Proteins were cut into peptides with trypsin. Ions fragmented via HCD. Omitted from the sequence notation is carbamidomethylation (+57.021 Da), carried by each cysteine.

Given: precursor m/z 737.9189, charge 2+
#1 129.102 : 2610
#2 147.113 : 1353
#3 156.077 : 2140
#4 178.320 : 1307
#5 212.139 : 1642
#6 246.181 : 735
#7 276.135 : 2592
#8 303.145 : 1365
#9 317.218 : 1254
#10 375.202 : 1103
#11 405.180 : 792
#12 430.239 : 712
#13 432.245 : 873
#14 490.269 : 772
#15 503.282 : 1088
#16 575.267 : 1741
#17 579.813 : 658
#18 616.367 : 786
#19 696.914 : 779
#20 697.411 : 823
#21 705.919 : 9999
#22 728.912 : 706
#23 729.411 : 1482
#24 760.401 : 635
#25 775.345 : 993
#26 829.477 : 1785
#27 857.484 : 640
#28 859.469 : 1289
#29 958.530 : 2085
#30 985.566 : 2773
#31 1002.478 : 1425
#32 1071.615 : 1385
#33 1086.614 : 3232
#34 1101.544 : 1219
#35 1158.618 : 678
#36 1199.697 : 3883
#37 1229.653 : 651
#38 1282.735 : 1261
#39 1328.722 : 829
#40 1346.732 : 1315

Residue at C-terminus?
Lysine (K)

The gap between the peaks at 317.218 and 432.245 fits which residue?
The residue mass of aspartate (D) is 115.027, which matches the gap of 115.027.

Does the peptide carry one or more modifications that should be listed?
Yes. To report: oxidation on M2.

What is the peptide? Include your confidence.
KM[Oxidation]LTGVNVLADAVK [very strong, 99%]

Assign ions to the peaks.
y1 147.113 | y2 246.181 | y3 317.218 | y4 432.245 | y5 503.282 | y6 616.367 | y8 829.477 | y10 985.566 | y11 1086.614 | y12 1199.697 | y13 1346.732 | b2 276.135 | b4 490.269 | b7 760.401 | b8 859.469 | b8 2+ 430.239 | b11 1158.618 | b11 2+ 579.813 | b12 1229.653 | b13 1328.722 | y1-H2O 129.102 | y13-CH4SO 1282.735 | b2-CH4SO 212.139 | precursor-CH4SO 2+ 705.919 | precursor-H2O 2+ 728.912 | precursor-NH3 2+ 729.411